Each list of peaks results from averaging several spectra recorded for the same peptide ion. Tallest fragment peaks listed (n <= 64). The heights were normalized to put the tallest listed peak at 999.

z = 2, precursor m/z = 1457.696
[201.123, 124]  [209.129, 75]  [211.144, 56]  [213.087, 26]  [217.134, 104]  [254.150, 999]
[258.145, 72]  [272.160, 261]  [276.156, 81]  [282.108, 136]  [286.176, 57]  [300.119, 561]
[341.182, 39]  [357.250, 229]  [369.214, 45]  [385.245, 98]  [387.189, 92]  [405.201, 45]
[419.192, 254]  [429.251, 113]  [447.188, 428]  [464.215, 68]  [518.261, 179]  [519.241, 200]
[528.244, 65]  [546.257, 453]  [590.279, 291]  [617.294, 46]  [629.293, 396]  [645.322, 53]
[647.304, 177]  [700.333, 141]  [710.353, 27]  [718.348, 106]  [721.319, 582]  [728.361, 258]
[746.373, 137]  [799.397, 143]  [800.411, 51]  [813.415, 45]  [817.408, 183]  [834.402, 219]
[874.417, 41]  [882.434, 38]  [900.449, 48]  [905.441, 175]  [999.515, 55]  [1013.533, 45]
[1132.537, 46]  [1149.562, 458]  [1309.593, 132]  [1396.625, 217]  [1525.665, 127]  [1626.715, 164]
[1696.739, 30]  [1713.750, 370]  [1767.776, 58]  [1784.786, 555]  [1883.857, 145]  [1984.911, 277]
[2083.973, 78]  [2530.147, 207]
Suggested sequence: VTAIPSDFVTVASTESC[Carbamidomethyl]PFAIMANEEK
Estimated confidence: firm
Lower-ranked matches: none close
Mods: carbamidomethylation on C17
Molecular formula: C127H200N30O44S2
Order taken from the database: V1-T2, P5-F8, P18-F19, E26-K27
Ion assignments: 254.15 (b3-H2O); 721.32 (y6); 300.12 (internal-PSD); 1784.79 (y16); 1149.56 (y10); 546.26 (internal-PSDFV); 447.19 (internal-PSDF); 1713.75 (y15); 590.28 (y5); 1984.91 (y18); 272.16 (b3); 357.25 (a4); 834.40 (y7); 1396.63 (y12); 2530.15 (y23); 519.24 (y4); 647.30 (internal-PSDFVT); 905.44 (y8); 1626.72 (y14); 1883.86 (y17); 282.11 (internal-PSD-H2O); 1309.59 (y11); 1525.67 (y13); 201.12 (b2); 429.25 (internal-PFAI); 385.25 (b4); 387.19 (y3-H2O); 276.16 (y2); 2083.97 (y19); 258.15 (y2-H2O); 286.18 (internal-TAI); 211.14 (internal-IP); 1132.54 (y10-NH3); 369.21 (internal-AIPS); 813.42 (b8-H2O); 1013.53 (b10-H2O); 405.20 (y3)

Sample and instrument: The sample was sourced from Escherichia coli. Frag. method: HCD.